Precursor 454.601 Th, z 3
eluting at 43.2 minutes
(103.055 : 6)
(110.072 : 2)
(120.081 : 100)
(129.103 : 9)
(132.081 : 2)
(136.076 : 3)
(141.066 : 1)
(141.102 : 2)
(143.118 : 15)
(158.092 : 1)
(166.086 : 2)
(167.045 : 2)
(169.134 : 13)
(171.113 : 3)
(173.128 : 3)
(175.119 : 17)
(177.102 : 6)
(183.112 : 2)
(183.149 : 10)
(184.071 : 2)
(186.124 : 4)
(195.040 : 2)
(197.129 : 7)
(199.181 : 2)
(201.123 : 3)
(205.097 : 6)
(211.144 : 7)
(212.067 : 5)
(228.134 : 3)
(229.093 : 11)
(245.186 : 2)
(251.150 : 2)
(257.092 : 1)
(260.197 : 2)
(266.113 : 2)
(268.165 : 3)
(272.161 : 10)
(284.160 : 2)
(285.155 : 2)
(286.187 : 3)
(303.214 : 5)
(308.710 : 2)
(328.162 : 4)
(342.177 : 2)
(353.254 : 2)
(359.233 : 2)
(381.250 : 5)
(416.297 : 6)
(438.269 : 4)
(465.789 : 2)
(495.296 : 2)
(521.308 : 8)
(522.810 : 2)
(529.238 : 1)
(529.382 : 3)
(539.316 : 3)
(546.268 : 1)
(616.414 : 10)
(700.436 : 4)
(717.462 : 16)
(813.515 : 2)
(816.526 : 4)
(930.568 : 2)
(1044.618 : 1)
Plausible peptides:
1. FGINNVTSLIKR (99%)
Modified residues: none
Calculated monoisotopic mass: 1360.7827 Da
Residues the ladder does not order: F1-G2
Fragment ions:
175.119 → y1
303.214 → y2
416.297 → y3
529.382 → y4
616.414 → y5
308.710 → y5(2+)
717.462 → y6
359.233 → y6(2+)
816.526 → y7
930.568 → y8
465.789 → y8(2+)
1044.618 → y9
522.810 → y9(2+)
205.097 → b2
546.268 → b5
158.092 → y1-17
286.187 → y2-17
700.436 → y6-17
529.238 → b5-17
177.102 → a2
143.118 → int GI-28
171.113 → int GI
173.128 → int VT-28
183.112 → int VT-18
201.123 → int VT
228.134 → int IN
229.093 → int NN
285.155 → int GIN
328.162 → int NNV
342.177 → int INN
120.081 → immonium F

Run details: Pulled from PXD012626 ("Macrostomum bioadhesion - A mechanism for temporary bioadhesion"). The sample originates from Macrostomum lignano. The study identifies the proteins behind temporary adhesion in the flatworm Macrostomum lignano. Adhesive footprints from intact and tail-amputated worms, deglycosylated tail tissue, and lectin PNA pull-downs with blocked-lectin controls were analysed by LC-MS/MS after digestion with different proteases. Recorded for this sample: strain: DV1. Proteolysis: trypsin. Fragmentation by HCD; spectra measured on Q Exactive.